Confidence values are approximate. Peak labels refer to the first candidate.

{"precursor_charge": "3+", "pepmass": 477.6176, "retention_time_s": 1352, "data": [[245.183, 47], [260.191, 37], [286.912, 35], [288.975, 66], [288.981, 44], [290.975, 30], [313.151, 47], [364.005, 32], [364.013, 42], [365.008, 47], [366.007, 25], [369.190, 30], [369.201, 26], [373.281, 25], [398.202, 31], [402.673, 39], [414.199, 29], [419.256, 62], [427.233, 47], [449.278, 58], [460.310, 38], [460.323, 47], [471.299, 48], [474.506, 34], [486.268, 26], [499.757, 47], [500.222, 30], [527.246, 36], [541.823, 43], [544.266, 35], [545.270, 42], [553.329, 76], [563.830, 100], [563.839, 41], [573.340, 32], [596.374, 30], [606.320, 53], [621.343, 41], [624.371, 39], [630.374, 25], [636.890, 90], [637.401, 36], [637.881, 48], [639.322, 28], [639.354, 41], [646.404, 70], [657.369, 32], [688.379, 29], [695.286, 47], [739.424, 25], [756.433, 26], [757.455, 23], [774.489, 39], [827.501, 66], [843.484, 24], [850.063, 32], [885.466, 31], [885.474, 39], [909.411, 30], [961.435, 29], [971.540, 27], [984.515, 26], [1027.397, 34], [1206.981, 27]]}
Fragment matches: 373.281 [y3 +LLK], 460.310 [y4 +S], 646.404 [y5 +W], 774.489 [y6 +K], 636.890 [y10^2+], 544.266 [b5], 657.369 [b6 +I], 971.540 [b8 +KW], 486.268 [b8^2+], 757.455 [y6-NH3], 563.839 [y9-H2O^2+], 398.202 [b4-H2O], 527.246 [b5-NH3], 639.354 [b6-H2O]
Putative IDs:
* SAKEQIKWSLLK [0.99]
Molecular formula: C66H111N17O18
Monoisotopic mass: 1429.8293 Da
Precursor mass error: +1.2 ppm
From protein: Coatomer subunit zeta-2 (Copz2, Q9JHH9)
Location: 194-205
Taxon: Mus musculus
Measured neutral mass: 1429.831 Da
Residues the ladder does not order: S1-A2, K3-Q5, L10-K12

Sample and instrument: Species: Mus musculus. Recorded for this sample: material: muscle; extract: endogenous peptide extract. The peptides were not produced by a protease digestion step. The experiment used timsTOF HT as its mass spectrometer.